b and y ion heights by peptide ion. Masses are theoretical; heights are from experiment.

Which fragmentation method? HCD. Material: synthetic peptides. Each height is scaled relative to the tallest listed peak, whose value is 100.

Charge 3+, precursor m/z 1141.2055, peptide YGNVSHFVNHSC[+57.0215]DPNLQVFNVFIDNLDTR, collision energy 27
175.1190 / 6 y1+ | 276.1666 / 35 y2+ | 335.1350 / 7 b3+ | 391.1936 / 7 y3+ | 434.2034 / 3 b4+
504.2776 / 4 y4+ | 521.2354 / 2 b5+ | 618.3206 / 21 y5+ | 621.7861 / 4 b11++ | 658.2944 / 7 b6+
701.8015 / 5 b12++ | 733.3475 / 30 y6+ | 759.3149 / 49 b13++ | 805.3628 / 7 b7+ | 807.8413 / 5 b14++
846.4316 / 25 y7+ | 847.4490 / 10 y14++ | 864.8628 / 33 b15++ | 904.4312 / 10 b8+ | 921.4048 / 53 b16++
952.9969 / 21 y16++ | 985.4341 / 100 b17++ | 993.5000 / 81 y8+ | 1018.4741 / 7 b9+ | 1034.9684 / 80 b18++
1092.5684 / 26 y9+ | 1108.5026 / 25 b19++ | 1155.5330 / 7 b10+ | 1165.5240 / 29 b20++ | 1202.5712 / 6 y20++
1206.6113 / 42 y10+ | 1215.0582 / 46 b21++ | 1242.5651 / 2 b11+ | 1259.5927 / 8 y21++ | 1288.5924 / 15 b22++
1309.1268 / 4 y22++ | 1345.1344 / 9 b23++ | 1353.6797 / 62 y11+ | 1382.6610 / 5 y23++ | 1402.6479 / 6 b24++
1451.1904 / 4 y24++ | 1452.7482 / 26 y12+ | 1494.7065 / 6 y25++ | 1517.6227 / 33 b13+ | 1573.7249 / 5 b27++
1580.8068 / 15 y13+ | 1693.8907 / 3 y14+ | 1904.9865 / 5 y16+

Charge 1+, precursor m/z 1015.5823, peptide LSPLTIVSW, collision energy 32
201.1234 / 12 b2+ | 205.0972 / 23 y1+ | 292.1292 / 54 y2+ | 298.1761 / 46 b3+ | 391.1976 / 12 y3+
411.2602 / 48 b4+ | 512.3079 / 100 b5+ | 625.3920 / 60 b6+ | 724.4603 / 27 b7+ | 815.4662 / 35 y7+

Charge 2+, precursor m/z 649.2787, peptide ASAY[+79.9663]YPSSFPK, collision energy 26
147.1128 / 2 y1+ | 159.0764 / 20 b2+ | 230.1135 / 5 b3+ | 244.1656 / 23 y2+ | 391.2340 / 6 y3+
473.1432 / 29 b4+ | 478.2660 / 6 y4+ | 534.7255 / 2 y8++ | 565.2980 / 7 y5+ | 570.2441 / 72 y9++
613.7601 / 36 y10++ | 636.2065 / 12 b5+ | 662.3508 / 100 y6+ | 733.2593 / 1 b6+ | 825.4141 / 66 y7+
1054.3917 / 3 b9+ | 1068.4438 / 56 y8+ | 1139.4810 / 29 y9+ | 1226.5129 / 3 y10+

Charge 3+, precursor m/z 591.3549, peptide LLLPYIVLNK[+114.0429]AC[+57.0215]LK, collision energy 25
147.1128 / 2 y1+ | 227.1754 / 51 b2+ | 340.2595 / 10 b3+ | 420.2275 / 4 y3+ | 424.2263 / 2 y6++
491.2646 / 6 y4+ | 530.3026 / 2 y8++ | 586.8446 / 2 y9++ | 668.3763 / 4 y10++ | 713.4596 / 3 b6+
716.9026 / 100 y11++ | 733.4025 / 4 y5+ | 773.4447 / 86 y12++ | 812.5280 / 2 b7+ | 829.9868 / 6 y13++
847.4454 / 10 y6+ | 960.5295 / 10 y7+ | 1059.5979 / 7 y8+ | 1172.6820 / 4 y9+

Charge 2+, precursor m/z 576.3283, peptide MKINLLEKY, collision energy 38
182.0812 / 41 y1+ | 260.1427 / 58 b2+ | 310.1761 / 100 y2+ | 373.2268 / 55 b3+ | 439.2187 / 33 y3+
487.2697 / 12 b4+ | 510.8080 / 13 y8++ | 552.3028 / 23 y4+ | 600.3538 / 21 b5+ | 665.3868 / 14 y5+
713.4379 / 9 b6+ | 779.4298 / 28 y6+ | 842.4804 / 8 b7+ | 892.5139 / 36 y7+ | 1020.6088 / 12 y8+